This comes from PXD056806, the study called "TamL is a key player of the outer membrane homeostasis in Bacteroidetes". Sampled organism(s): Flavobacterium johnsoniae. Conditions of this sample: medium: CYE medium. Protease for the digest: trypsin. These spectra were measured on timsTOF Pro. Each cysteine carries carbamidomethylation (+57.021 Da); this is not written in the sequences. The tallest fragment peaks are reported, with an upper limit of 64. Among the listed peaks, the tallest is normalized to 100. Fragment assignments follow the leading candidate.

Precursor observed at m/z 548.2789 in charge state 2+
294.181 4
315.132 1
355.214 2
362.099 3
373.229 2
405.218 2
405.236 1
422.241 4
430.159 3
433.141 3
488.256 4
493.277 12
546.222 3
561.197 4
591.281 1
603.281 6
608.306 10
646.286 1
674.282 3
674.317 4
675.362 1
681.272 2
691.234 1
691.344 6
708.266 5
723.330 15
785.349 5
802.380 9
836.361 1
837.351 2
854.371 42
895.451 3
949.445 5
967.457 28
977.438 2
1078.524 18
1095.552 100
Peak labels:
294.181 y2
422.241 y3
493.277 y4
608.306 y5
723.330 y6
854.371 y7
967.457 y8
373.229 b3
488.256 b4
603.281 b5
674.317 b6
802.380 b7
949.445 b8
405.218 y3-NH3
591.281 y5-NH3
836.361 y7-H2O
837.351 y7-NH3
355.214 b3-H2O
785.349 b7-NH3
1095.552 precursor
315.132 int. DAQ
362.099 int. MDD
430.159 int. DDAQ
433.141 int. MDDA
Rank 1: KLMDDAQFK, 99%
Chemical formula: C48H78N12O15S | Mass error: +0.2 ppm | Cleavages seen: 8 of 8 | Observed mass: 1094.543 Da | Residues whose order the peaks leave open: none